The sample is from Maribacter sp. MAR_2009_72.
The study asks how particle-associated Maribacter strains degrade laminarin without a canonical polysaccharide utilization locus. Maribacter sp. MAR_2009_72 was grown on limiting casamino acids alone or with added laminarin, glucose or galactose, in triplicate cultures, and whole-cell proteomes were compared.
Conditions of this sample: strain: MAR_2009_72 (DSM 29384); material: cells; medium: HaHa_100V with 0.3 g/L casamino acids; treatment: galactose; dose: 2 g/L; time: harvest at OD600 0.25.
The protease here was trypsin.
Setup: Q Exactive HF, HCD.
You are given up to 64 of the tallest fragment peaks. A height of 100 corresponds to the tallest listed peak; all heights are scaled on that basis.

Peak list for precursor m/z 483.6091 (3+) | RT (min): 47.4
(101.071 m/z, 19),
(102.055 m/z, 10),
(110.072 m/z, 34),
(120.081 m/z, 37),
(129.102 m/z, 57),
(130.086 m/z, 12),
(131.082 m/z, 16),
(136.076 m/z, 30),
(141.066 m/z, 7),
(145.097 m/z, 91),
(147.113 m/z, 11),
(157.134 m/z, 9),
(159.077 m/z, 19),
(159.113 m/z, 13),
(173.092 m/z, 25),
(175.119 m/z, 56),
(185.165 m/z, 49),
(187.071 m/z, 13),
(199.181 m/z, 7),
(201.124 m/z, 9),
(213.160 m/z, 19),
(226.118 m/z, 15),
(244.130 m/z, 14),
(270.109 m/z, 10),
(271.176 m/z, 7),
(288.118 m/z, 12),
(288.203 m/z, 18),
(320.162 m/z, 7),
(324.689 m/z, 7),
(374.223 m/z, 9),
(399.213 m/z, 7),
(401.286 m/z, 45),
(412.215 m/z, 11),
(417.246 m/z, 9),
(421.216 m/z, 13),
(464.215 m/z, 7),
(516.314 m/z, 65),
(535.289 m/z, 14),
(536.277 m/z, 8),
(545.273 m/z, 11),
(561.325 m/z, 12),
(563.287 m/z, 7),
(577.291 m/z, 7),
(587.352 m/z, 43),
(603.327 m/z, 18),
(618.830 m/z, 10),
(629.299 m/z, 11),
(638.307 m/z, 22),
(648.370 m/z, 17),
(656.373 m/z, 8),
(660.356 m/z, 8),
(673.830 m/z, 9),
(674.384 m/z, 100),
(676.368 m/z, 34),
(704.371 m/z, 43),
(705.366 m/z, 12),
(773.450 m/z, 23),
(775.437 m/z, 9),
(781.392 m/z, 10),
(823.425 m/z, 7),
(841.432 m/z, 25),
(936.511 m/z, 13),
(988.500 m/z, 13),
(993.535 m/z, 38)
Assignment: VLDKGYVSADLLR (99%)
Modifications: none
Formula: C65H109N17O20
Monoisotopic mass: 1447.8035 Da
Error: +1.4 ppm
Matched intensity: 51%
From protein: Flagellar motor protein MotB (CJ263_14420, A0A223V7D8)
Position in protein: 50-62
Measured neutral mass: 1447.805 Da
Assigned peaks:
y1 175.119
y2 288.203
y3 401.286
y4 516.314
y5 587.352
y6 674.384
y7 773.450
y8 936.511
y9 993.535
y10++ 561.325
y11++ 618.830
b2 213.160
b6 676.368
b7 775.437
y2-NH3 271.176
y6-H2O 656.373
a2 185.165
a6 648.370
SA-CO internal 131.082
SA-H2O internal 141.066
SA internal 159.077
AD internal 187.071
DK internal 244.130
GYV internal 320.162
DKGY internal 464.215
Imm-Y 136.076
Probable co-eluting peptide: TAGETFHTWLER/3 at m/z 483.24, with b2 173.092, y3 417.246, y4 603.327, y5 704.371, y6 841.432, y7 988.500